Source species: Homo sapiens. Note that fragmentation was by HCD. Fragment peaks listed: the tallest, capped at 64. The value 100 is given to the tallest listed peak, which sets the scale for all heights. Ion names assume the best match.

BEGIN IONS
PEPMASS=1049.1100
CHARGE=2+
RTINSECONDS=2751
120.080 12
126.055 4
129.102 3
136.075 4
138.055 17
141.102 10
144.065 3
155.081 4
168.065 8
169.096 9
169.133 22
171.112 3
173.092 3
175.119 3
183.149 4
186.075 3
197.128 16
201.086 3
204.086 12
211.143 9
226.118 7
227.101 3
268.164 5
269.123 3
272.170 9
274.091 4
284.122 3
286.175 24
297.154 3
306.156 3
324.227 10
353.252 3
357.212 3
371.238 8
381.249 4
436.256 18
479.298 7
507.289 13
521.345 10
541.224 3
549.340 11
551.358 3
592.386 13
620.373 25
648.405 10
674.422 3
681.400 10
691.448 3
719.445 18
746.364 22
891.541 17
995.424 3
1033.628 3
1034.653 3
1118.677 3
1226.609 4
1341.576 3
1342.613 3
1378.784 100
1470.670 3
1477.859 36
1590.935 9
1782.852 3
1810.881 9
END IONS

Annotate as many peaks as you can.
Y immonium	136.08
a2	141.10
internal GP	155.08
b2	169.10
internal VP-CO	169.13
y1	175.12
internal PL-CO	183.15
internal VP	197.13
internal PL	211.14
internal PAG	226.12
internal GPL	268.16
y2	272.17
b4	297.15
internal PLI	324.23
y3	371.24
internal GPLI	381.25
internal PAGPL	436.26
a6	479.30
b6	507.29
internal PAGPLI	549.34
b7	620.37
y7	681.40
a8	691.45
b8	719.45
y9	891.54
y11	1118.68
y13	1378.78
y14	1477.86
y15	1590.94

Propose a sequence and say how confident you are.
- APAGPLIVPYNLPLPGGVVPR | very likely, 90%

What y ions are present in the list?
y1, y2, y3, y7, y9, y11, y13, y14 and y15.

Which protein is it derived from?
Galectin-3 (LGALS3, P17931), residues 109 to 129.